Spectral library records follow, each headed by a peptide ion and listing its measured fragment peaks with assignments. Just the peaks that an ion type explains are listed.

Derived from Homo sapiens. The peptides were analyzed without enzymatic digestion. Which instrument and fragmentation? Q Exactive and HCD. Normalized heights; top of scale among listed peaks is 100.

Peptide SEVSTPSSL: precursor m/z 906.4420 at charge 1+
(70.066,12) <imm(P)> / (72.082,8) <imm(V)> / (84.045,3) <imm(E-H2O)>
(86.097,11) <imm(L/I)> / (102.056,2) <imm(E)> / (132.102,5) <y1>
(185.092,10) <int(PS)> / (199.107,3) <int(TP)> / (201.123,5) <y2-H2O>
(217.083,13) <b2> / (219.133,3) <y2> / (254.113,4) <int(PSS-H2O)>
(272.124,5) <int(PSS)> / (306.167,3) <y3> / (316.150,15) <b3>
(385.208,5) <y4-H2O> / (403.219,100) <y4> / (486.216,9) <b5-H2O>
(504.274,10) <y5> / (591.295,3) <y6> / (888.440,6) <precursor-H2O>
Certainty: 99%

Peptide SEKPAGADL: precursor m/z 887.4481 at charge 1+
(70.066,2) <imm(P)> / (84.082,4) <imm(K-NH3)> / (169.096,3) <int(PA)>
(226.118,3) <int(PAG)> / (297.155,11) <int(PAGA)> / (297.191,3) <int(KPA)>
(345.178,2) <b3> / (354.212,2) <int(KPAG)> / (375.186,1) <y4>
(412.182,15) <int(PAGAD)> / (442.229,2) <b4> / (513.266,9) <b5>
(525.267,3) <y6-H2O> / (543.277,100) <y6> / (570.289,4) <b6>
(623.317,3) <b7-H2O> / (641.324,13) <b7> / (653.359,2) <y7-H2O>
(671.372,16) <y7> / (756.352,12) <b8> / (869.440,3) <precursor-H2O>
Certainty: 99%

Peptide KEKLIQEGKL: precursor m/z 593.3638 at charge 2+
(84.045,11) <imm(E-H2O)> / (84.081,100) <imm(K-NH3)> / (86.097,59) <imm(L/I)>
(101.071,13) <imm(Q)> / (101.108,13) <a1> / (102.055,12) <imm(E)>
(132.102,27) <y1> / (240.134,47) <b2-H2O> / (258.144,14) <b2>
(260.197,25) <y2> / (317.219,35) <y3> / (386.241,16) <b3>
(446.258,11) <y4> / (481.310,11) <b4-H2O> / (499.325,14) <b4>
(519.304,18) <b9-NH3 2+> / (527.817,86) <b9 2+> / (557.296,19) <y5-NH3>
(574.319,19) <y5> / (584.855,51) <precursor-NH3 2+> / (612.410,23) <b5>
(687.405,28) <y6> / (740.470,12) <b6> / (800.491,17) <y7>
(869.507,29) <b7> / (926.535,35) <b8> / (928.581,43) <y8>
(1057.629,28) <y9>
Certainty: 99%

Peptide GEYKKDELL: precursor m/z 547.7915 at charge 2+
(84.045,17) <imm(E-H2O)> / (84.081,16) <imm(K-NH3)> / (86.097,100) <imm(L/I)>
(102.055,21) <imm(E)> / (132.102,63) <y1> / (136.076,45) <imm(Y)>
(159.076,44) <a2> / (187.071,46) <b2> / (243.134,27) <int(EL)>
(245.186,15) <y2> / (292.165,7) <int(YK)> / (425.700,8) <b7 2+>
(454.758,35) <y7 2+> / (473.238,8) <b8-H2O 2+> / (482.243,30) <b8 2+>
(617.350,11) <y5> / (721.349,7) <b6> / (745.448,11) <y6>
(850.391,17) <b7> / (908.509,15) <y7> / (963.486,9) <b8>
Certainty: 99%

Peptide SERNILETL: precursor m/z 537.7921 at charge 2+
(84.045,6) <imm(E-H2O)> / (86.097,100) <imm(L/I)> / (102.055,13) <imm(E)>
(132.102,36) <y1> / (189.088,3) <a2> / (203.103,3) <int(ET-CO)>
(213.087,5) <int(ET-H2O)> / (215.139,13) <y2-H2O> / (217.082,3) <b2>
(231.097,7) <int(ET)> / (233.149,44) <y2> / (243.133,13) <int(LE)>
(344.181,6) <y3-H2O> / (472.246,3) <b8 2+> / (487.225,4) <b4>
(528.787,7) <precursor-H2O 2+> / (572.315,5) <a5> / (600.309,20) <b5>
(685.398,6) <a6> / (713.393,29) <b6> / (814.441,8) <a7>
(842.435,44) <b7> / (925.475,5) <b8-H2O> / (943.484,9) <b8>
Certainty: 99%